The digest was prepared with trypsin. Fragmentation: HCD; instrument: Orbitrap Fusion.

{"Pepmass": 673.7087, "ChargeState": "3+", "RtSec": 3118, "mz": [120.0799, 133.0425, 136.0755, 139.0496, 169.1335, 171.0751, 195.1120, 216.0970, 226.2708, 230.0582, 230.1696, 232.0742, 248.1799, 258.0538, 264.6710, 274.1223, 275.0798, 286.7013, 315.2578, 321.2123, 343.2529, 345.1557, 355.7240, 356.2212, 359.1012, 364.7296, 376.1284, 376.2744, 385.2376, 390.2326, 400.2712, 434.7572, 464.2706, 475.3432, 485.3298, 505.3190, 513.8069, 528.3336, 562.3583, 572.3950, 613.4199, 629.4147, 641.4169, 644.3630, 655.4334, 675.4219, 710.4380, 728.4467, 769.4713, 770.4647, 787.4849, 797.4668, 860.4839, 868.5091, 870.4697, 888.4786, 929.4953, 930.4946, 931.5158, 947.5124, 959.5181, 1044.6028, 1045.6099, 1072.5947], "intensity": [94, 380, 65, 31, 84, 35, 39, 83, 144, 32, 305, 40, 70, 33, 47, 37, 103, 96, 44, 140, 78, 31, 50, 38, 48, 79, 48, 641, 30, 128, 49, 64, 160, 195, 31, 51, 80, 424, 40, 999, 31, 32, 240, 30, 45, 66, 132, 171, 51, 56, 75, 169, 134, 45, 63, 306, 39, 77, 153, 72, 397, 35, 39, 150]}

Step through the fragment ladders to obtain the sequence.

The precursor appears at m/z 673.7087 with charge 3+; its neutral mass is 2018.104 Da.

Here is the y series, read from the C-terminus and starting from water plus a proton (19.018):
y1 376.2744: +357.2566 = K(+229.16)
y2 475.3432: +99.0688 = V
y3 572.3950: +97.0518 = P
y5 787.4849: +215.0899 = possibly N + T, or Q + S
y6 947.5124: +160.0275 = C(+57.02)
Beyond the last y ion, up to the whole peptide (MH+): 1071.60 = residues left unassigned

b series, reading in from the N-terminus, initial value a proton (1.007):
b1 343.2529: +342.2456 = L/I with the terminal +229.16
b2 400.2712: +57.0183 = G
b3 528.3336: +128.0624 = Q
b4 641.4169: +113.0833 = L/I
b5 728.4467: +87.0298 = S
b6 888.4786: +160.0319 = C(+57.02)
b7 959.5181: +71.0395 = A
b8 1072.5947: +113.0766 = L/I

Sequence with mass gaps: (+229.16)-LGQLSC(+57.02)ALC(+57.02)[gap 215.0899]PVK(+229.16). L stands for leucine or isoleucine, which have the same mass.

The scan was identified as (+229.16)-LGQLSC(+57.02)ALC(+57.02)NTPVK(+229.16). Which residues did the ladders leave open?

NT accounts for the 215.0899 gap (calc. 215.091).
Total: 2018.106 Da calculated, 2018.104 Da from the precursor.

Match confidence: near certain, 99%
Fragment matches:
- 133.0425: Imm-C(cam)
- 216.0970: NT internal
- 230.1696: intact tag
- 232.0742: C(+57.02)A internal
- 274.1223: LC(+57.02) internal
- 275.0798: C(+57.02)N internal
- 286.7013: y3^2
- 315.2578: a1
- 343.2529: b1
- 345.1557: C(+57.02)AL internal
- 376.1284: C(+57.02)NT internal
- 376.2744: y1
- 385.2376: y5-18^2
- 400.2712: b2
- 475.3432: y2
- 528.3336: b3
- 572.3950: y3
- 613.4199: a4
- 641.4169: b4
- 655.4334: y4-18
- 710.4380: b5-18
- 728.4467: b5
- 769.4713: y5-18
- 770.4647: y5-17
- 787.4849: y5
- 860.4839: a6
- 870.4697: b6-18
- 888.4786: b6
- 930.4946: y6-17
- 931.5158: a7
- 947.5124: y6
- 959.5181: b7
- 1044.6028: a8
- 1045.6099: a8+i
- 1072.5947: b8